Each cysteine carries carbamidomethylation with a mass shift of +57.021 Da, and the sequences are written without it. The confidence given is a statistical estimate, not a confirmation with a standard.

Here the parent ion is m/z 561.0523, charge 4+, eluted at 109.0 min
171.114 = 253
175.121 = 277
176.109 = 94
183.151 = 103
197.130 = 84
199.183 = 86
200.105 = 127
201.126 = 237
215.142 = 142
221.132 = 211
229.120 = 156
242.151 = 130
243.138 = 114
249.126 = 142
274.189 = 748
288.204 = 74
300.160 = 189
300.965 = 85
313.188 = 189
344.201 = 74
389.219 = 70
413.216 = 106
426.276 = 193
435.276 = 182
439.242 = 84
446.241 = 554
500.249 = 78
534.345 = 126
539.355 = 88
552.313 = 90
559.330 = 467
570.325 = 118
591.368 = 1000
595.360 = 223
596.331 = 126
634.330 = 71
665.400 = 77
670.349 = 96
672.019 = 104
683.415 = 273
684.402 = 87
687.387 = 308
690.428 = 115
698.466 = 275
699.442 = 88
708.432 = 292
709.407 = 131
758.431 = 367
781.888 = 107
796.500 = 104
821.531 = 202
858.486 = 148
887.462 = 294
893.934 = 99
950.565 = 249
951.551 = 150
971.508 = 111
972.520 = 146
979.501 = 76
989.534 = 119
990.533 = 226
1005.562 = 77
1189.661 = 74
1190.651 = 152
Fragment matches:
175.12 y(1)
288.20 y(2)
698.47 y(6)
858.49 y(7)
1005.56 y(8)
781.89 y(13)++
893.93 y(15)++
229.12 b(2)
201.13 a(2)
ID: VELLSHFGSEHFCPLSLIR
Assignment confidence: fairly confident, 90%
Mods: only the fixed ones; Calculated mass: 2240.1412 Da; Mass error: +17.3 ppm; Protein: SUN domain-containing ossification factor (SUCO, Q9UBS9); Protein's organism: Homo sapiens; Stretches of unproven order: V1-E2, S5-H6, F7-H11, P14-L17

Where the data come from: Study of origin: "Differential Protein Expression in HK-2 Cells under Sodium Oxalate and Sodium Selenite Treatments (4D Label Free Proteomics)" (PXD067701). Source organism: Homo sapiens. Sample conditions: strain: HK-2; material: cells. The protease here was trypsin. MS instrument: Q Exactive | fragmentation: HCD.